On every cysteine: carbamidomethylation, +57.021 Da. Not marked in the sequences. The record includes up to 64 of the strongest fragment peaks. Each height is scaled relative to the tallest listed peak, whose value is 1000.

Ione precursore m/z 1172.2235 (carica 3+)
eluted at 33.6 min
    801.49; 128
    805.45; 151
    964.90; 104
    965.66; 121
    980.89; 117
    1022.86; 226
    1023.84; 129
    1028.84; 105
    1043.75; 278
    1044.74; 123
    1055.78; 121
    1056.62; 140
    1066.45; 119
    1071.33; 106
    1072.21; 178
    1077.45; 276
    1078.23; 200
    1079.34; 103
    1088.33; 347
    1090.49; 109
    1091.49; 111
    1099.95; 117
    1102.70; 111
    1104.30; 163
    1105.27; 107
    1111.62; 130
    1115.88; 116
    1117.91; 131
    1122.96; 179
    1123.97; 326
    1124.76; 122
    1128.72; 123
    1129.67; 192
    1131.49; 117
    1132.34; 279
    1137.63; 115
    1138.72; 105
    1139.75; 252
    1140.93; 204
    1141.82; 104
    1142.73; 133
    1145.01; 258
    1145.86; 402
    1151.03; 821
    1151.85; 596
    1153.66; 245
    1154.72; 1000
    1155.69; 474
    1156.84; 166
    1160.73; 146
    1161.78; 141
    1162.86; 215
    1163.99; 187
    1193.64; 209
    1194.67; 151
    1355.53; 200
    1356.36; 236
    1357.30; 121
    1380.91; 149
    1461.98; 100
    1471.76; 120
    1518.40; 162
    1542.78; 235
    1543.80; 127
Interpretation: no reliable match

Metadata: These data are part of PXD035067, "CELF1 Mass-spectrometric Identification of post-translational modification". The biological material was derived from Homo sapiens. Sample conditions: strain: MCF-10A; material: cells, GFP-CELF1 immunoprecipitate gel band; genotype: overexpression of GFP-tagged wild-type CELF1; extract: trypsin digest. Digestion: trypsin. Data were collected with CID fragmentation on Orbitrap Fusion Lumos. The fragment scans are low resolution (about ±0.5 m/z).